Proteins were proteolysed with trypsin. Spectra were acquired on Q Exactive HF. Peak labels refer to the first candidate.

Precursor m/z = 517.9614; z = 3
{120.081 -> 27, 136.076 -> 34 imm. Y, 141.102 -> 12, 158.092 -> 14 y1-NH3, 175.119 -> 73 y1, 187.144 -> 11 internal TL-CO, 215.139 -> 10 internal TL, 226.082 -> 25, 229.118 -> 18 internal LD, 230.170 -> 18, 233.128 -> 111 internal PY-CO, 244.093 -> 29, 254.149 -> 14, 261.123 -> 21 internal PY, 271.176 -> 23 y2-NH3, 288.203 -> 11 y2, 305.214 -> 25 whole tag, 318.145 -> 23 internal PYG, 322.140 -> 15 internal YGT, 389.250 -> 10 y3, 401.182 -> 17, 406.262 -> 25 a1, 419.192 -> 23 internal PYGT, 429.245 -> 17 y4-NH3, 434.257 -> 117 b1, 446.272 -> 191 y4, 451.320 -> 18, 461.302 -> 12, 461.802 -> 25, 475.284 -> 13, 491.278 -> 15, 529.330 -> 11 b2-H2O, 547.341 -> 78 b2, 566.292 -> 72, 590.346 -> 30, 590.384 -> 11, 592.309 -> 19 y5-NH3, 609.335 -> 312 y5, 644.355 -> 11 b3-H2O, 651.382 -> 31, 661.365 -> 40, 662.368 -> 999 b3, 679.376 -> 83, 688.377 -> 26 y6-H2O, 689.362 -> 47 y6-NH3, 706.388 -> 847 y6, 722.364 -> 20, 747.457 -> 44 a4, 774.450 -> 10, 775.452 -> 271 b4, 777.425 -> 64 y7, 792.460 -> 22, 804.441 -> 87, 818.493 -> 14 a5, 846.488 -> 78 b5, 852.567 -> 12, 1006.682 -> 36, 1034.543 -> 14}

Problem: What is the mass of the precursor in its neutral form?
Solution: Neutral mass = 3 × (m/z − 1.00728) = 1550.862 Da.

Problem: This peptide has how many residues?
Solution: Residue count: 11.

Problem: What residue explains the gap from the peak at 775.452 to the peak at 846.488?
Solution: A gap of 71.036 fits alanine (A), residue mass 71.037.

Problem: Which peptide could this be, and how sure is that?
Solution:
* [TMTpro]-ELDLAPYGTLR: high, 99%